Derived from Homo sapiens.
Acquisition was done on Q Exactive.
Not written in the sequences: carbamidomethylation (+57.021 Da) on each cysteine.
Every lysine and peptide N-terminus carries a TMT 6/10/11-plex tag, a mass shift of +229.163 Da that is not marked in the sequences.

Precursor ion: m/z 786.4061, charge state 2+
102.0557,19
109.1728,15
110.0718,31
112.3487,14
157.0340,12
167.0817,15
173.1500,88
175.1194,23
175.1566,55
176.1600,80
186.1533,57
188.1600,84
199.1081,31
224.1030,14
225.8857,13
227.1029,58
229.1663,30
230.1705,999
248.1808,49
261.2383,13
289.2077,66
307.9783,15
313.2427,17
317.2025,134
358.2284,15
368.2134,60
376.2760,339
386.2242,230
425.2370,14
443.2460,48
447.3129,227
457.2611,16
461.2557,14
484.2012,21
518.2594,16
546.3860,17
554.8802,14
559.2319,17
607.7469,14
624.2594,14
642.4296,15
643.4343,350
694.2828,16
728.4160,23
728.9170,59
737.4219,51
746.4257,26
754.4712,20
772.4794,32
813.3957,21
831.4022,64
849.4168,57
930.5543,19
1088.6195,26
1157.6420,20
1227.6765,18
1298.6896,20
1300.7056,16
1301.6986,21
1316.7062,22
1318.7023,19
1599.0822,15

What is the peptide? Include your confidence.
SS[+79.9663]GTGTEPVAK
Posterior probability: 95%

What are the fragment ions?
230.17	whole tag
643.43	y4
376.28	y1
386.22	b2-H3PO4
447.31	y2
317.20	b1
289.21	a1
831.40	b7-H3PO4
227.10	int(EP)
737.42	precursor-H3PO4 2+
443.25	b3-H3PO4
772.48	y5
199.11	int(EP-CO)
1088.62	y9
484.20	b2
1157.64	y10-H3PO4
754.47	y5-H2O
930.55	y7
102.06	Imm-E
546.39	y3
457.26	y7-NH3 2+
624.26	b4-H2O

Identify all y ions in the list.
y1, y2, y3, y4, y5, y7 and y9.

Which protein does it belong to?
Aftiphilin (AFTPH, Q6ULP2), residues 517 to 527.